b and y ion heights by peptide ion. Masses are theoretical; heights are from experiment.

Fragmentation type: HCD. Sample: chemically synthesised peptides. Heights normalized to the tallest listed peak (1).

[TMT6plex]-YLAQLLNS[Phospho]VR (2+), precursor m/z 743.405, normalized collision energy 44
* (175.119 0.87) <y1>
* (274.187 0.47) <y2>
* (393.234 0.98) <b1>
* (506.318 0.59) <b2>
* (577.355 0.68) <b3>
* (705.413 1.00) <b4>
* (818.497 0.37) <b5>
* (931.581 0.08) <b6>
* (1045.624 0.06) <b7>

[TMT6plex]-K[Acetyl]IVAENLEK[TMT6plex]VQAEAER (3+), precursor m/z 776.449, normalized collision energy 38
* (175.119 0.79) <y1>
* (304.162 0.05) <y2>
* (306.718 0.03) <b3²⁺>
* (342.236 0.04) <b4²⁺>
* (375.199 0.41) <y3>
* (400.276 1.00) <b1>
* (406.758 0.04) <b5²⁺>
* (504.241 0.08) <y4>
* (513.360 0.57) <b2>
* (520.321 0.04) <b7²⁺>
* (575.278 0.16) <y5>
* (580.335 0.32) <y8²⁺>
* (612.428 0.43) <b3>
* (644.857 0.04) <y9²⁺>
* (683.465 0.27) <b4>
* (701.399 0.13) <y10²⁺>
* (703.337 0.20) <y6>
* (758.420 0.25) <y11²⁺>
* (763.471 0.40) <b9²⁺>
* (802.405 0.21) <y7>
* (812.508 0.26) <b5>
* (813.006 0.18) <b10²⁺>
* (822.941 0.08) <y12²⁺>
* (858.460 0.24) <y13²⁺>
* (877.035 0.20) <b11²⁺>
* (907.994 0.26) <y14²⁺>
* (912.553 0.07) <b12²⁺>
* (926.551 0.23) <b6>
* (964.536 0.29) <y15²⁺>
* (977.075 0.18) <b13²⁺>
* (1012.593 0.07) <b14²⁺>
* (1039.635 0.07) <b7>
* (1077.115 0.26) <b15²⁺>
* (1159.663 0.10) <y8>
* (1168.677 0.12) <b8>
* (1288.706 0.08) <y9>
* (1515.833 0.04) <y11>

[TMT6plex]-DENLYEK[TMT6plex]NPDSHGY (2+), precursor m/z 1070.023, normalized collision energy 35
* (182.081 0.02) <y1>
* (345.197 0.29) <b1>
* (376.162 0.24) <y3>
* (463.194 0.14) <y4>
* (474.240 0.19) <b2>
* (588.283 0.26) <b3>
* (675.273 0.19) <y6>
* (675.869 0.12) <b7²⁺>
* (701.367 0.21) <b4>
* (732.890 0.36) <b8²⁺>
* (781.417 0.07) <b9²⁺>
* (789.316 0.05) <y7>
* (838.930 1.00) <b10²⁺>
* (864.430 0.17) <b5>
* (882.446 0.17) <b11²⁺>
* (950.976 0.14) <b12²⁺>
* (979.486 0.14) <b13²⁺>
* (993.473 0.17) <b6>
* (1146.574 0.07) <y8>
* (1275.617 0.05) <y9>
* (1350.731 0.12) <b7>
* (1464.773 0.12) <b8>
* (1676.853 0.07) <b10>

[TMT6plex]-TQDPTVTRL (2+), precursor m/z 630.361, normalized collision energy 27
* (331.218 0.03) <b1>
* (459.276 0.01) <b2>
* (564.814 0.08) <b8²⁺>
* (574.303 1.00) <b3>
* (686.420 0.71) <y6>
* (871.472 0.02) <b6>

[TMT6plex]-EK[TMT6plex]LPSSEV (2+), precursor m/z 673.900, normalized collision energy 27
* (334.161 0.02) <y3>
* (359.213 0.13) <b1>
* (463.807 0.07) <b4²⁺>
* (507.323 0.25) <b5²⁺>
* (518.246 0.20) <y5>
* (550.839 0.27) <b6²⁺>
* (615.361 1.00) <b7²⁺>
* (631.330 0.03) <y6>
* (716.471 0.07) <b2>
* (829.555 0.15) <b3>
* (988.588 0.05) <y7>
* (1100.672 0.01) <b6>

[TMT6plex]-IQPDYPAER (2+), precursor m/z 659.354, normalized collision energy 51
* (175.119 1.00) <y1>
* (304.162 0.10) <y2>
* (343.254 0.65) <b1>
* (375.199 0.04) <y3>
* (471.313 0.59) <b2>
* (472.251 0.27) <y4>
* (568.366 0.01) <b3>
* (635.315 0.50) <y5>
* (683.393 0.51) <b4>
* (750.342 0.01) <y6>
* (846.456 0.04) <b5>
* (847.394 0.02) <y7>

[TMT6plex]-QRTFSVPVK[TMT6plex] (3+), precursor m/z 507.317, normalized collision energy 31
* (120.081 0.06) <F immonium>
* (257.669 0.07) <b2²⁺>
* (286.702 0.58) <y3²⁺>
* (308.192 0.06) <b3²⁺>
* (336.236 0.01) <y4²⁺>
* (358.229 0.01) <b1>
* (376.276 0.45) <y1>
* (381.727 0.05) <b4²⁺>
* (425.243 0.32) <b5²⁺>
* (453.287 0.01) <y6²⁺>
* (474.777 0.47) <b6²⁺>
* (475.344 0.17) <y2>
* (523.303 0.11) <b7²⁺>
* (572.397 1.00) <y3>
* (572.837 0.07) <b8²⁺>
* (671.465 0.06) <y4>
* (758.497 0.03) <y5>
* (762.446 0.02) <b4>
* (849.478 0.08) <b5>
* (905.566 0.04) <y6>
* (948.546 0.22) <b6>
* (1006.613 0.02) <y7>
* (1144.668 0.02) <b8>

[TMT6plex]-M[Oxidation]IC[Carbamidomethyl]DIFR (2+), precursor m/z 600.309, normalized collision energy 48
* (175.119 1.00) <y1>
* (322.187 0.17) <y2>
* (377.206 0.09) <b1>
* (435.271 0.76) <y3>
* (490.290 0.04) <b2>
* (550.298 0.08) <y4>
* (710.329 0.06) <y5>
* (765.347 0.06) <b4>
* (823.413 0.09) <y6>